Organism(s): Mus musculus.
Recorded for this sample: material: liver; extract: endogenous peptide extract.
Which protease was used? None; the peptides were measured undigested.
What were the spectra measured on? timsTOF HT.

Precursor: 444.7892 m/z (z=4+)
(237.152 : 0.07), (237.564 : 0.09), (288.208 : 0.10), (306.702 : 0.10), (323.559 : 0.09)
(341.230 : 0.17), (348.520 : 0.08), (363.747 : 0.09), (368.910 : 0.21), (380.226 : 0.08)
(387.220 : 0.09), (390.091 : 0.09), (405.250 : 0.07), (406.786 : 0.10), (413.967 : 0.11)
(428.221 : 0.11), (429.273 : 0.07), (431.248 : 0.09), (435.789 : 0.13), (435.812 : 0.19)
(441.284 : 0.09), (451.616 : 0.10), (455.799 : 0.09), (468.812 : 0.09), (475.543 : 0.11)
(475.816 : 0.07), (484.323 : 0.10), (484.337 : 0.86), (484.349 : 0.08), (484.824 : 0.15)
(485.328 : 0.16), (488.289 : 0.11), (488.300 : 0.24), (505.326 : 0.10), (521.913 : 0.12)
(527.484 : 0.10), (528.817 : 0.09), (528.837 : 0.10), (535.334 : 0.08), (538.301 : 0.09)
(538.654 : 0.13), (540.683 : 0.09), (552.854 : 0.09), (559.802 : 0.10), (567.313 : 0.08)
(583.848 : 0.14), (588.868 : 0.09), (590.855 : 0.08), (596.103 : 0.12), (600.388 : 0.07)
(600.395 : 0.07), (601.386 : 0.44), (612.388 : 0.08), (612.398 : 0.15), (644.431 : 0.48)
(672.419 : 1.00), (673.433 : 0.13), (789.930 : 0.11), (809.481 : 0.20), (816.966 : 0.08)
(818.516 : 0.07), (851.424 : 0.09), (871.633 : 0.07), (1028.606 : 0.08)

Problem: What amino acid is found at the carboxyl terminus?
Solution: Arginine (R)

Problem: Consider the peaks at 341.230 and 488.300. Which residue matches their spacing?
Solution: The gap is 147.070, which matches phenylalanine (F), residue mass 147.068.

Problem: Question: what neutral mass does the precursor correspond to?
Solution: The value is 1775.128 Da, the product of (m/z − 1.00728) and 4.

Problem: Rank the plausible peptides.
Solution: RLAFIAHPKLGKRIR (confidence 0.99)

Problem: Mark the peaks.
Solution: y2 (288.208) | y8++ (484.337) | y9++ (552.854) | y9+++ (368.910) | y14+++ (540.683) | b3 (341.230) | b4 (488.300) | b5 (601.386) | b6 (672.419) | b7 (809.481) | b7++ (405.250) | y5-NH3 (612.398) | y5-NH3++ (306.702) | y8-NH3++ (475.816) | a6 (644.431)